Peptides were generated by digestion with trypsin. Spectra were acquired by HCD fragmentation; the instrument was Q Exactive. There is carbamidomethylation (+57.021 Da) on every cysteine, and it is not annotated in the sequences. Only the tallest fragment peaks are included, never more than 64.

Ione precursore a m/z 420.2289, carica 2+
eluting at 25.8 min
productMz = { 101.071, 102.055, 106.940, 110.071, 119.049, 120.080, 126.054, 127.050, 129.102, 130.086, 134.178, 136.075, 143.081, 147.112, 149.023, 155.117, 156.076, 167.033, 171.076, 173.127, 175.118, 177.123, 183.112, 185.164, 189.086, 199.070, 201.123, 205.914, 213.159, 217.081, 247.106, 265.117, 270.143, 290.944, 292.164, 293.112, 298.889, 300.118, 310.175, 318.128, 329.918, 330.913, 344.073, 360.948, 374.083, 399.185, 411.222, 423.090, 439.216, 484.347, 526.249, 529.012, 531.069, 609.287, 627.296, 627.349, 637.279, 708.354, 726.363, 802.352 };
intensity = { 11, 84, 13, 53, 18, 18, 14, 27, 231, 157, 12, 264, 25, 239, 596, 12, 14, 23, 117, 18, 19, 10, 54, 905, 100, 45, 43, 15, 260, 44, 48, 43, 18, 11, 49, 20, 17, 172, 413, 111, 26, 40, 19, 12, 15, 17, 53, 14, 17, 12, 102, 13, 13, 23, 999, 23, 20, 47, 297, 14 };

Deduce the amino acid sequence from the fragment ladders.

The precursor m/z of 420.2289 at charge 2+ translates to a neutral mass of 838.443 Da.

y series, reading in from the C-terminus, initial value water plus a proton (19.018):
y1 147.112: +128.094 = K
y2 310.175: +163.063 = Y
y3 439.216: +129.041 = E
y4 526.249: +87.033 = S
y5 627.296: +101.047 = T
y6 726.363: +99.067 = V
From the last y ion to the whole peptide (MH+): 113.09 = L/I

The peptide that matches is IVTSEYK, with a calculated mass of 838.444 Da. The ladders do not distinguish L from I.

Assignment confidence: high
Peak labels: y5+ (627.30) | a2+ (185.16) | y2+ (310.18) | y6+ (726.36) | imm(Y) (136.08) | b2+ (213.16) | y1+ (147.11) | y1-H2O+ (129.10) | internal TSE-H2O (300.12) | y1-NH3+ (130.09) | internal TS-H2O (171.08) | internal TSE (318.13) | y4+ (526.25) | internal TS (189.09) | imm(E) (102.06) | internal VT-H2O (183.11) | precursor-H2O++ (411.22) | y2-H2O+ (292.16) | y6-H2O+ (708.35) | internal SE-H2O (199.07) | internal SE (217.08) | internal VT (201.12) | internal EY-CO (265.12) | y5-H2O+ (609.29) | internal EY (293.11) | internal VT-CO (173.13) | y3+ (439.22)